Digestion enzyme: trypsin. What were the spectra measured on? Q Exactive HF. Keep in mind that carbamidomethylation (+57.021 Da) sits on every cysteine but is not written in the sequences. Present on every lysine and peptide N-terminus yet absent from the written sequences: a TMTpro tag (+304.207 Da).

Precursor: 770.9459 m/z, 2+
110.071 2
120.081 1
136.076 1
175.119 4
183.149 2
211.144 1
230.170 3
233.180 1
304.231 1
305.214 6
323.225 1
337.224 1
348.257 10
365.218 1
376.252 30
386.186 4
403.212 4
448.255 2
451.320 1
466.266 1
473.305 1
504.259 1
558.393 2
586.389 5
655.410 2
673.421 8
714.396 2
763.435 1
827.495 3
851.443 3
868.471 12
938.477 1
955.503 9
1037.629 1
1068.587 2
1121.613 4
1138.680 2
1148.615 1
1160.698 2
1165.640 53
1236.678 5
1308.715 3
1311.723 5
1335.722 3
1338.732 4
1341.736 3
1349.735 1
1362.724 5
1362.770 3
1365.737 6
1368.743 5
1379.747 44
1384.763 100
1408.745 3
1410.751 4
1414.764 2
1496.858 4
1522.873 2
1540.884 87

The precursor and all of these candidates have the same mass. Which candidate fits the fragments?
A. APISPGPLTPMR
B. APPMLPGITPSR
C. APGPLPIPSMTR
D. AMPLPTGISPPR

A, that is, APISPGPLTPMR. A count of matched b and y ions gives 15 for A, 5 for B, 5 for C and 3 for D.

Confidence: 0.99
Fragment matches:
- 175.119: y(1)
- 403.212: y(3)
- 504.259: y(4)
- 714.396: y(6)
- 868.471: y(8)
- 955.503: y(9)
- 1068.587: y(10)
- 1165.640: y(11)
- 376.252: b(1)
- 473.305: b(2)
- 586.389: b(3)
- 673.421: b(4)
- 827.495: b(6)
- 1037.629: b(8)
- 1138.680: b(9)
- 386.186: y(3)-NH3
- 851.443: y(8)-NH3
- 938.477: y(9)-NH3
- 1148.615: y(11)-NH3
- 655.410: b(4)-H2O
- 348.257: a(1)
- 558.393: a(3)
- 1540.884: p
- 365.218: int(PGPL)
- 466.266: int(PGPLT)
- 305.214: cleaved tag